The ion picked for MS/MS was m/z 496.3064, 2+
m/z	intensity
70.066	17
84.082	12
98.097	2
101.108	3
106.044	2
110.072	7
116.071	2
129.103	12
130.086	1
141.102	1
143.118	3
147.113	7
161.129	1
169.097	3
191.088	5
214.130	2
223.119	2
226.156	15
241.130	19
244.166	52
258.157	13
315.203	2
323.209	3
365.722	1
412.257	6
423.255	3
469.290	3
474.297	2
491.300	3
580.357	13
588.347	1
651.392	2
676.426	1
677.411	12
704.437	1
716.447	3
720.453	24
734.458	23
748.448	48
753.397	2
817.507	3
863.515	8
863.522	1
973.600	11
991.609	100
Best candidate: TRPPKPAPK
Estimated probability: 0.99
Chemical formula: C45H78N14O11
Matched intensity: 86%
Bond coverage: 5 of 8
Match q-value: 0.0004
Precursor neutral mass: 990.598 Da
Residues whose order the peaks leave open: T1-R2, P3-K5
Fragment assignments:
70.066 immonium P
84.082 immonium K-NH3
101.108 immonium K
129.103 y1-H2O
130.086 y1-NH3
141.102 internal-PA-CO
147.113 y1
169.097 internal-PA
226.156 y2-H2O
241.130 b2-NH3
244.166 y2
258.157 b2
315.203 y3
323.209 internal-PPK
365.722 b7-H2O++
412.257 y4
423.255 b8++
491.300 internal-PPKPA
580.357 b5
677.411 b6
720.453 a7
734.458 y7
748.448 b7
991.609 prec

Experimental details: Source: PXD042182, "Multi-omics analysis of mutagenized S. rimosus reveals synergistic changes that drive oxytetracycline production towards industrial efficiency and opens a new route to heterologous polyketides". Taxonomy: Streptomyces rimosus subsp. rimosus. Sample conditions: material: cells. Enzyme used for proteolysis: trypsin. Instrument = Q Exactive HF. Fragments with a clear isotope pattern were recalculated as singly charged ions.